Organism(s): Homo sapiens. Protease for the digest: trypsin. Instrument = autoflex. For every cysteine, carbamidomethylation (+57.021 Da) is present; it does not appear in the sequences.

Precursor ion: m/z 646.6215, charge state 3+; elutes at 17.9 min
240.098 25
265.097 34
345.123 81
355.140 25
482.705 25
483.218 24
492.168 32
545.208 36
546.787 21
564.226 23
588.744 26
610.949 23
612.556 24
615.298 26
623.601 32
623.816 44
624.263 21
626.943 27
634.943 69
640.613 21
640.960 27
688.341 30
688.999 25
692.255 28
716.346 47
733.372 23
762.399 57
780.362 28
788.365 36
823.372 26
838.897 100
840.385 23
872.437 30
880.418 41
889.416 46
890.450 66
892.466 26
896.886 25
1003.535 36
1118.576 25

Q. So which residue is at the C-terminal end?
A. That is lysine (K).

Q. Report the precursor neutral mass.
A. By the relation M = (m/z − 1.00728) × 3, M is 1936.843 Da.

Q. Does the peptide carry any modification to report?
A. No reportable modification.

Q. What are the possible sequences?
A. CTTEAEQDIEEEKVEK - secure, 99%

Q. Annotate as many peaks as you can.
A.
y7	890.450
y8 +I	1003.535
y9 +D	1118.576
y10^2 +Q	623.816
y11^2 +E	688.341
y13^2 +EA	788.365
y14^2 +T	838.897
y15^2 +T	889.416
b4	492.168
b6 +AE	692.255
y7-H2O	872.437
y10-NH3^2	615.298
y15-H2O^2	880.418
b3-H2O	345.123
b5-H2O	545.208
precursor-H2O^3	640.613
precursor-NH3^3	640.960

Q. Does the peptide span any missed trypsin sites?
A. Missed after K13; count 1.